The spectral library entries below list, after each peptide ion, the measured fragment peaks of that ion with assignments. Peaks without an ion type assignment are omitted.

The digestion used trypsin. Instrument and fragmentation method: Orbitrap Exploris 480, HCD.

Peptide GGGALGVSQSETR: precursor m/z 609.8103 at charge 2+
Mz:157.1342 i:0.01 id:int AL-CO
Mz:171.1141 i:0.01 id:int LG
Mz:172.0723 i:0.11 id:b3
Mz:175.1190 i:0.03 id:y1
Mz:185.1295 i:0.01 id:int AL
Mz:215.1148 i:0.19 id:a4
Mz:242.1512 i:0.01 id:int GAL
Mz:243.1100 i:0.33 id:b4
Mz:276.1683 i:0.06 id:y2
Mz:328.1995 i:0.18 id:a5
Mz:354.1734 i:0.01 id:y6^2+
Mz:356.1946 i:0.08 id:b5
Mz:385.2213 i:0.05 id:a6
Mz:395.2058 i:0.02 id:b6-H2O
Mz:403.7069 i:0.01 id:y7^2+
Mz:405.2107 i:0.02 id:y3
Mz:413.2146 i:0.06 id:b6
Mz:484.2889 i:0.06 id:a7
Mz:488.7621 i:0.03 id:y9^2+
Mz:492.2417 i:0.06 id:y4
Mz:494.2721 i:0.06 id:b7-H2O
Mz:512.2837 i:0.03 id:b7
Mz:581.3049 i:0.01 id:y12^2+
Mz:600.7988 i:0.04 id:precursor-H2O^2+
Mz:603.2751 i:0.01 id:y5-NH3
Mz:620.3024 i:0.07 id:y5
Mz:690.3108 i:0.02 id:y6-NH3
Mz:707.3354 i:0.60 id:y6
Mz:806.4031 i:0.19 id:y7
Mz:845.4219 i:0.02 id:y8-H2O
Mz:846.3965 i:0.03 id:y8-NH3
Mz:863.4261 i:1.00 id:y8
Mz:959.4797 i:0.01 id:y9-NH3
Mz:976.5104 i:0.24 id:y9
Confidence: almost certain

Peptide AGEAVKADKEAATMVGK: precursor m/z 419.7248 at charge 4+
Mz:101.0716 i:0.10 id:a2
Mz:102.0554 i:0.11 id:imm. E
Mz:104.0533 i:0.10 id:imm. M
Mz:129.0665 i:0.13 id:b2
Mz:129.1029 i:1.00 id:y1-H2O
Mz:130.0869 i:0.06 id:y1-NH3
Mz:147.1133 i:0.12 id:y1
Mz:186.1249 i:0.32 id:y2-H2O
Mz:204.1355 i:0.30 id:y2
Mz:258.1095 i:0.19 id:b3
Mz:303.2042 i:0.20 id:y3
Mz:329.1451 i:0.06 id:b4
Mz:434.2466 i:0.12 id:y4
Mz:443.2657 i:0.05 id:int KADK
Mz:473.5985 i:0.08 id:y14^3+
Mz:500.2619 i:0.06 id:b10^2+
Mz:535.2931 i:0.13 id:y5
Mz:535.6188 i:0.27 id:y16^3+
Mz:560.7883 i:0.09 id:y11^2+
Mz:606.3321 i:0.15 id:y6
Mz:612.8096 i:0.05 id:b13-H2O^2+
Mz:616.3268 i:0.05 id:y12-NH3^2+
Mz:624.8345 i:0.20 id:y12^2+
Mz:674.3758 i:0.11 id:y13^2+
Mz:677.3661 i:0.16 id:y7
Mz:700.8859 i:0.05 id:y14-H2O^2+
Mz:709.8871 i:0.14 id:y14^2+
Mz:806.4139 i:0.07 id:y8
Confidence: almost certain

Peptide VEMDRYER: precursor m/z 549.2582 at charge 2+
Mz:102.0555 i:0.06 id:imm. E
Mz:104.0536 i:0.05 id:imm. M
Mz:112.0877 i:0.10 id:imm. R-NH3
Mz:136.0762 i:0.05 id:imm. Y
Mz:157.1096 i:0.03 id:y1-H2O
Mz:158.0933 i:0.05 id:y1-NH3
Mz:175.1199 i:0.74 id:y1
Mz:201.1245 i:0.46 id:a2
Mz:229.1197 i:0.41 id:b2
Mz:265.1198 i:0.03 id:int YE-CO
Mz:293.1152 i:0.04 id:int YE
Mz:303.6573 i:0.03 id:y4-NH3^2+
Mz:304.1629 i:0.04 id:y2
Mz:312.1682 i:1.00 id:y4^2+
Mz:361.1696 i:0.04 id:y5-NH3^2+
Mz:369.6809 i:0.04 id:y5^2+
Mz:426.6877 i:0.04 id:y6-NH3^2+
Mz:435.2029 i:0.86 id:y6^2+
Mz:449.2173 i:0.04 id:y3-H2O
Mz:467.2267 i:0.14 id:y3
Mz:475.1898 i:0.02 id:b4
Mz:499.7255 i:0.11 id:y7^2+
Mz:540.2505 i:0.16 id:precursor-H2O^2+
Mz:540.7474 i:0.25 id:precursor-NH3^2+
Mz:606.3044 i:0.09 id:y4-NH3
Mz:631.2892 i:0.10 id:b5
Mz:721.3333 i:0.24 id:y5-NH3
Mz:794.3562 i:0.05 id:b6
Mz:852.3710 i:0.73 id:y6-NH3
Mz:869.4007 i:0.03 id:y6
Mz:895.4026 i:0.22 id:a7
Mz:923.3980 i:0.51 id:b7
Mz:981.4155 i:0.50 id:y7-NH3
Mz:998.4330 i:0.03 id:y7
Confidence: almost certain

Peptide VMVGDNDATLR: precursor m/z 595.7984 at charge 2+
Mz:104.0535 i:0.04 id:imm. M
Mz:175.1201 i:0.28 id:y1
Mz:203.1225 i:0.78 id:a2
Mz:231.1176 i:0.53 id:b2
Mz:403.1662 i:0.08 id:int MVGD
Mz:460.2913 i:0.13 id:y4
Mz:480.7422 i:0.11 id:y9^2+
Mz:575.3201 i:0.07 id:y5
Mz:689.3657 i:0.17 id:y6
Mz:804.3940 i:0.14 id:y7
Mz:861.4118 i:1.00 id:y8
Mz:960.4804 i:0.94 id:y9
Mz:1091.5243 i:0.11 id:y10
Confidence: almost certain